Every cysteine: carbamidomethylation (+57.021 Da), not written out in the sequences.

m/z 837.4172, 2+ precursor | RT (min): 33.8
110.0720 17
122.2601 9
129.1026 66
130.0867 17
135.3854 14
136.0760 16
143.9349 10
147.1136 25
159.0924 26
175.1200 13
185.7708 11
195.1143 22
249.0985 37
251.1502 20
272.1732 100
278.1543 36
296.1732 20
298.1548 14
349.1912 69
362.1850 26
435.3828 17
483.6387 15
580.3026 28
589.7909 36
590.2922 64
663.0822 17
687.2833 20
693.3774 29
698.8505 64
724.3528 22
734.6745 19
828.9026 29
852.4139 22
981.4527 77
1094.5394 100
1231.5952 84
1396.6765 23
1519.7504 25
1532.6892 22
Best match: KWQHLEQNNFAMK (very high, 99%)
Mods: none; Precursor neutral mass: 1672.820 Da
Interpreted peaks: 147.11 (y1); 278.15 (y2); 349.19 (y3); 724.35 (y6); 852.41 (y7); 981.45 (y8); 1094.54 (y9); 1231.60 (y10); 580.30 (b4); 693.38 (b5); 589.79 (b9^2+); 1396.68 (b11); 698.85 (b11^2+); 129.10 (y1-H2O); 130.09 (y1-NH3); 298.15 (b2-NH3); 828.90 (precursor-NH3^2+); 251.15 (HL internal); 110.07 (Imm-H); 159.09 (Imm-W)

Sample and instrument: This one is from Homo sapiens. The sample was digested using trypsin. Precursor fragmentation: HCD.